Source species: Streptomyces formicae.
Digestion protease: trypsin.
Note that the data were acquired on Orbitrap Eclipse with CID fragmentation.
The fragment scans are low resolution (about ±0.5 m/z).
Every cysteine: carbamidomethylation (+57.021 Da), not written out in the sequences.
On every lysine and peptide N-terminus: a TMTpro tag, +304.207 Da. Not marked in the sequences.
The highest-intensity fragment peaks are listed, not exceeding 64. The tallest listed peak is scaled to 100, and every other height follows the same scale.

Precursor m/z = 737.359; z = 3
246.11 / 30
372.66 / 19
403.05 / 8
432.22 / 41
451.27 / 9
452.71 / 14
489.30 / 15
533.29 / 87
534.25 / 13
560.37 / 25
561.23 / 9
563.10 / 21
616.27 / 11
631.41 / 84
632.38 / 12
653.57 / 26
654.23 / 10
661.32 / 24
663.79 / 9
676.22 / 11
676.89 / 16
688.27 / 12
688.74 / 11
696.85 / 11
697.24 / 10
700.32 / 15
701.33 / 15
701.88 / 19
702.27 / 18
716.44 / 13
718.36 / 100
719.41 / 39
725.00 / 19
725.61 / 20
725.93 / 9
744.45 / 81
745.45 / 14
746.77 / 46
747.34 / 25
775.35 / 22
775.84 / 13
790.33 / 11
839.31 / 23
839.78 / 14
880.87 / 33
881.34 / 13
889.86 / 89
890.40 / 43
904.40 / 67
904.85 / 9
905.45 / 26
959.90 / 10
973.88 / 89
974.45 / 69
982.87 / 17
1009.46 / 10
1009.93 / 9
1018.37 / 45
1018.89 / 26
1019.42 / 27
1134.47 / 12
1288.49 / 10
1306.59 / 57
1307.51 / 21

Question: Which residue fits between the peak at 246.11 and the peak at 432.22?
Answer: Subtraction gives 186.11, which matches the residue mass of tryptophan (W) (186.08).

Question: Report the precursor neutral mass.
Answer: Take the m/z, subtract 1.00728, multiply what remains by 3, and you get 2209.055 Da.

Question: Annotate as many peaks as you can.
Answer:
246.11  y2
432.22  y3
533.29  y4
661.32  y5
718.36  y6
904.40  y7
1134.47  y9
790.33  y13^2
489.30  b2
560.37  b3
631.41  b4
744.45  b5
746.77  b11^2
775.35  b12^2
839.31  b13^2
889.86  b14^2
982.87  b15^2
1018.37  b16^2
700.32  y6-H2O
616.27  y10-H2O^2
880.87  b14-H2O^2
973.88  b15-H2O^2
1009.46  b16-H2O^2
716.44  a5
452.71  y7^2 or b6^2
654.23  y11^2 or b10^2
1306.59  b10 or y11
534.25  y4 M+1
561.23  b3 M+1
632.38  b4 M+1
719.41  y6 M+1
745.45  b5 M+1

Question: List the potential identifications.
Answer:
1. ALAALCGDDDWGQTWAR (99%)

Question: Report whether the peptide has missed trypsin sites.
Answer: No.

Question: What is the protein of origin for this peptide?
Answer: Putative gluconeogenesis factor (KY5_1874c, A0A291Q5K8), residues 79 to 95.

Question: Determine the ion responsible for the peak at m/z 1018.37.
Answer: The peak at m/z 1018.37 belongs to b16^2, i.e. the first 16 residues (ALAALCGDDDWGQTWA), charge 2+.

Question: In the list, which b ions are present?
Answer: b2, b3, b4, b5, b11, b12, b13, b14, b15 and b16.